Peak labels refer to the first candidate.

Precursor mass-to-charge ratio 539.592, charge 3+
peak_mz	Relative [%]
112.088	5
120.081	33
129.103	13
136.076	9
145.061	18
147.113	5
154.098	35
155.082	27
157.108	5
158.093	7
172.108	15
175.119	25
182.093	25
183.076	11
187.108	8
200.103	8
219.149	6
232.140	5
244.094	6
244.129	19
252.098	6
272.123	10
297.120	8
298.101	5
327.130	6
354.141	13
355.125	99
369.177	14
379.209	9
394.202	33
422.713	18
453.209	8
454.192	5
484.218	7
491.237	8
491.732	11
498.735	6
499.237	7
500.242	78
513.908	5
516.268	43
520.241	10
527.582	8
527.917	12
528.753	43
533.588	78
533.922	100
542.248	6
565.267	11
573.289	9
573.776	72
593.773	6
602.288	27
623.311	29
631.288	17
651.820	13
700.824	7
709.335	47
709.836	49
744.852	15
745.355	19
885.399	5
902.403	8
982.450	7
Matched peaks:
- imm R-NH3, 112.088
- imm F, 120.081
- y1-H2O+, 157.108
- y1-NH3+, 158.093
- a2+, 172.108
- y1+, 175.119
- b2-H2O+, 182.093
- b2-NH3+, 183.076
- b2+, 200.103
- y2+, 232.140
- AD(cam) internal, 244.094
- D(cam)V-CO internal, 244.129
- D(cam)V internal, 272.123
- b3-H2O+, 354.141
- b3-NH3+, 355.125
- y3+, 379.209
- y6++, 394.202
- b4-H2O+, 453.209
- b4-NH3+, 454.192
- PDRD internal, 484.218
- y8-H2O++, 491.237
- y8-NH3++, 491.732
- y4-NH3+, 499.237
- y8++, 500.242
- y4+, 516.268
- p-H2O+++, 533.588
- p-H2O+++ iso1, 533.922
- b9-H2O++, 542.248
- y9-NH3++, 565.267
- y9++, 573.776
- y10++, 623.311
- y11-NH3++, 700.824
- y11++, 709.335
- y11++ iso1, 709.836
- y12++, 744.852
- y12++ iso1, 745.355
- y7-NH3+, 885.399
- y8-NH3+, 982.450
Sequence: QAD(cam)VFPDRDHFGR
Assignment confidence: fair, 75%
Measured neutral mass: 1615.754 Da

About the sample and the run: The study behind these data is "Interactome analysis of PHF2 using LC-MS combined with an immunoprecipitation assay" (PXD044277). The sample was obtained from Homo sapiens. Sample details: strain: HepG2; material: cells; genotype: overexpression of Flag/SBP-tagged PHF2; extract: streptavidin affinity pull-down; treatment: bait: Flag/SBP-PHF2. The protease used was trypsin. Spectra were acquired by HCD fragmentation; the instrument was Q Exactive.